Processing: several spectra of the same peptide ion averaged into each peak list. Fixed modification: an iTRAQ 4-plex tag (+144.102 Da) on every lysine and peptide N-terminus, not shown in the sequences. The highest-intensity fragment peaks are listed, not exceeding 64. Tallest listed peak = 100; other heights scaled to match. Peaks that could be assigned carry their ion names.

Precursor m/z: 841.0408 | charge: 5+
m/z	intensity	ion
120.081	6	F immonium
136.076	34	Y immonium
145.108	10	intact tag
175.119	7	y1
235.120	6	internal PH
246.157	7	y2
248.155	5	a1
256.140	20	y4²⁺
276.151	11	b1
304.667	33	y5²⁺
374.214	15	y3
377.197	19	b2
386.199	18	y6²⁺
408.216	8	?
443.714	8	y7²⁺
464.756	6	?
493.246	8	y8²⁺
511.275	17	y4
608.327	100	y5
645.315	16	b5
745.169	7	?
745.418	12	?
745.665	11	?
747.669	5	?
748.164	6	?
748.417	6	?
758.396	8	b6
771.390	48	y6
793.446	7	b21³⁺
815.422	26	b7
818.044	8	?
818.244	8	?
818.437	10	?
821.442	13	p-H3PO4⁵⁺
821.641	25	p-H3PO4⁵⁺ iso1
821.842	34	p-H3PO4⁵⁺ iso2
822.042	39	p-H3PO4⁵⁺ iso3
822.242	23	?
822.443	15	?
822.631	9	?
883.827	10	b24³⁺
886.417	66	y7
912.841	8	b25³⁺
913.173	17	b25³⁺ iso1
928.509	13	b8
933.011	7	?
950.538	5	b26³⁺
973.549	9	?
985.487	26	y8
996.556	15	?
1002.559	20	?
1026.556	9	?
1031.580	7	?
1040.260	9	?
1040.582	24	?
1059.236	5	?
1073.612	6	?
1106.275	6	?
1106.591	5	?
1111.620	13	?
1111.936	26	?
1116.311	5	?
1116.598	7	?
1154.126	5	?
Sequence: MTPGNLGIVFGPTLLRPRPTDATVSLS(ph)SLVDYPHQAR [25%]; MTPGNLGIVFGPTLLRPRPTDATVSLSS(ph)LVDYPHQAR [25%]; MTPGNLGIVFGPTLLRPRPTDATVS(ph)LSSLVDYPHQAR [20%]; MTPGNLGIVFGPTLLRPRPT(ph)DATVSLSSLVDYPHQAR [10%]

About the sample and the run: This sample is of Mus musculus origin. Spectra were acquired by HCD fragmentation.